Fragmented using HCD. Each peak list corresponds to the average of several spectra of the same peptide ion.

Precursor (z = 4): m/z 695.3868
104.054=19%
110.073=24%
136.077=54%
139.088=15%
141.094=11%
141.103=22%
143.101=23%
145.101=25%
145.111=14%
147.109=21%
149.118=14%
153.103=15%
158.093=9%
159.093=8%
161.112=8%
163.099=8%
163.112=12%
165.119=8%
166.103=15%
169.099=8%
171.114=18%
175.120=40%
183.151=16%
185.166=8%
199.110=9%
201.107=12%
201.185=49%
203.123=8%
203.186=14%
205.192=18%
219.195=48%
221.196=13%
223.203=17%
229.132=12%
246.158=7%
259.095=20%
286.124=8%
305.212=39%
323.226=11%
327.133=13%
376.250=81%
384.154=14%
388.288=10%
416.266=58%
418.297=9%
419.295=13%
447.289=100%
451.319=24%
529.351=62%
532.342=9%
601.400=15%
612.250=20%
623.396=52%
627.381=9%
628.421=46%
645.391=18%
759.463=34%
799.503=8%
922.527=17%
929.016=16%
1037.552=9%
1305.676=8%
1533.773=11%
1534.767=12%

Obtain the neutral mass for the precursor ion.
2777.518 Da, the result of (m/z minus 1.00728) times 4.

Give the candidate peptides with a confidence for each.
[+304.2054]-AAPTPAK[+304.2054]PMGPNDYMVIGLAR
Probability correct: 99%
Next best: none in contention

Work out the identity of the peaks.
| m/z | ion |
|---|---|
| 175.120 | y1 +R |
| 246.158 | y2 +A |
| 416.266 | y4 +GL |
| 529.351 | y5 +I |
| 628.421 | y6 +V |
| 759.463 | y7 +M |
| 922.527 | y8 +Y |
| 1037.552 | y9 +D |
| 1305.676 | y12 +GPN |
| 1533.773 | y14 +PM |
| 376.250 | b1 +[+304.2054]-A |
| 447.289 | b2 +A |
| 645.391 | b4 +PT |
| 623.396 | b7^2 +PAK[+304.2054] |
| 929.016 | b13^2 |
| 158.093 | y1-17 |
| 229.132 | y2-17 |
| 627.381 | b4-18 |
| 419.295 | a2 |
| 141.103 | int. AP-28 |
| 169.099 | int. AP |
| 171.114 | int. IG |
| 199.110 | int. PT |
| 286.124 | int. PMG |
| 327.133 | int. PND |
| 384.154 | int. GPND |
| 601.400 | int. PAK[+304.2054] |
| 612.250 | int. PMGPND |
| 799.503 | int. PTPAK[+304.2054] |
| 104.054 | imm. M |
| 136.077 | imm. Y |
| 305.212 | intact tag |
| 1534.767 | y14 isotope |

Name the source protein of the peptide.
PTS system mannose-specific EIIAB component (manX, P69797), residues 148 to 168.

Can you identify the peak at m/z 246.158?
That's y2 at m/z 246.158, in other words the last 2 residues (AR), charge 1+.